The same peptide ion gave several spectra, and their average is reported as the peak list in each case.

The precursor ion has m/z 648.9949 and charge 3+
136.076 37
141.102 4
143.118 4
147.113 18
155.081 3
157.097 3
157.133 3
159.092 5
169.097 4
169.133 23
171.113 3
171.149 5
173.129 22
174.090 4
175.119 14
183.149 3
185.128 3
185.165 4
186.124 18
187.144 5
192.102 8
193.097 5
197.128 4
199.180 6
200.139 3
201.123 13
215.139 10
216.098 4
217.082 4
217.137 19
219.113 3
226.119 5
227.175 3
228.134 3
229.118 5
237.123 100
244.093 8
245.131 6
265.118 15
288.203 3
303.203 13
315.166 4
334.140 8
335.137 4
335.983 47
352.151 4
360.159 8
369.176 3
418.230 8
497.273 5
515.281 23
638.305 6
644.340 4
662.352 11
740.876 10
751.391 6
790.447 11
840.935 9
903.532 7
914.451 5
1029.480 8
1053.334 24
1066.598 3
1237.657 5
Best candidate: TYSINEGNYIKFPN[Deamidated]GVK
Reliability: 99%
Mods: deamidation on N14 | Formula: C89H133N21O28 | Bond coverage: 12 of 16 | Protein match: Fructose-1,6-bisphosphatase class 1 (fbp, P0A993) | Species: Escherichia coli
Interpreted peaks: 237.12 a2, 136.08 imm Y, 515.28 y5, 173.13 internal-SI-CO, 217.14 internal-FP-CO, 147.11 y1, 265.12 b2, 303.20 y3, 201.12 internal-SI, 662.35 y6, 790.45 y7, 740.88 y13++, 840.94 y15++, 334.14 b3-H2O, 360.16 internal-FPN[Deamidated], 418.23 y4, 244.09 internal-NE, 903.53 y8, 245.13 internal-FP, 1237.66 y11, 216.10 internal-NE-CO, 352.15 b3, 315.17 internal-SIN, 335.14 internal-GNY, 1066.60 y9, 228.13 internal-IN, 157.10 internal-GV, 369.18 internal-PN[Deamidated]GV, 200.14 internal-IN-CO

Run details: The analysed material came from Escherichia coli. The data were collected using HCD fragmentation.